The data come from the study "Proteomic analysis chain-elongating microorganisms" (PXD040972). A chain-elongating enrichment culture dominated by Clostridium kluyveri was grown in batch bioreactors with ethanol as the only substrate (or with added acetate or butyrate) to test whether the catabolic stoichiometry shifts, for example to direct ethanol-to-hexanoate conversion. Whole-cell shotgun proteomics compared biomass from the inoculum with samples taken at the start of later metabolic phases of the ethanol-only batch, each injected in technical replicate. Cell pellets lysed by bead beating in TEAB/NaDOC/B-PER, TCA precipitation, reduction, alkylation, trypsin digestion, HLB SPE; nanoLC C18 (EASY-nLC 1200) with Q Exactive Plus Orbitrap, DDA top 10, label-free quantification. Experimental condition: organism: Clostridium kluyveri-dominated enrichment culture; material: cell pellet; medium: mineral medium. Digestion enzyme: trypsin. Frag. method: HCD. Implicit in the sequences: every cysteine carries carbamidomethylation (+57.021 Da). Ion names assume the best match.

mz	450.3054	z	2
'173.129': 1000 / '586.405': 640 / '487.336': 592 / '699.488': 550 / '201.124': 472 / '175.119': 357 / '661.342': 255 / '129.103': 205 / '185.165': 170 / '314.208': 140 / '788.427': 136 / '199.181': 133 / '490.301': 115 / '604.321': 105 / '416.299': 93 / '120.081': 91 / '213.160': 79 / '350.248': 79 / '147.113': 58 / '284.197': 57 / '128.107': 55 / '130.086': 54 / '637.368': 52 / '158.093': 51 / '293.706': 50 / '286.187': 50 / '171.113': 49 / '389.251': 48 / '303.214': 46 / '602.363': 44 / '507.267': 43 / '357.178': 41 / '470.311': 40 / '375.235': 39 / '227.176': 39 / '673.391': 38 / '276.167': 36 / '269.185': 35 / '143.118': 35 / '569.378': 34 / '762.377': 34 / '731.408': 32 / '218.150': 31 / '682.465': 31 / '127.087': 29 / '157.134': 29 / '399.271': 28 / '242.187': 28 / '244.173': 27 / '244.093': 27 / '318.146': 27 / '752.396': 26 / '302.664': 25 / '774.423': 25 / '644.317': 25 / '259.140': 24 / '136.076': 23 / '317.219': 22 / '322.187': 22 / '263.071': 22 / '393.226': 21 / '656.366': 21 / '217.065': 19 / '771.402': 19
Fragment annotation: 175.119 [y1 +R]; 303.214 [y2 +K]; 416.299 [y3 +L]; 487.336 [y4 +A]; 244.173 [y4(2+)]; 586.405 [y5 +V]; 293.706 [y5(2+)]; 699.488 [y6 +L]; 350.248 [y6(2+)]; 201.124 [b2 +SL]; 314.208 [b3 +L]; 158.093 [y1-NH3]; 286.187 [y2-NH3]; 399.271 [y3-NH3]; 470.311 [y4-NH3]; 569.378 [y5-NH3]; 682.465 [y6-NH3]; 173.129 [a2]; 143.118 [internal-VA-CO]; 171.113 [internal-VA]; 185.165 [internal-LV-CO]; 199.181 [internal-LL-CO]; 213.160 [internal-LV]; 227.176 [internal-LL]; 242.187 [internal-LK]; 284.197 [internal-LVA]
Proposed sequence: SLLVALKR
Match probability: 99%
Mods: none
Backbone bonds with an ion: 6 of 7
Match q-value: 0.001
Observed mass: 898.596 Da
Residues whose order the peaks leave open: S1-L2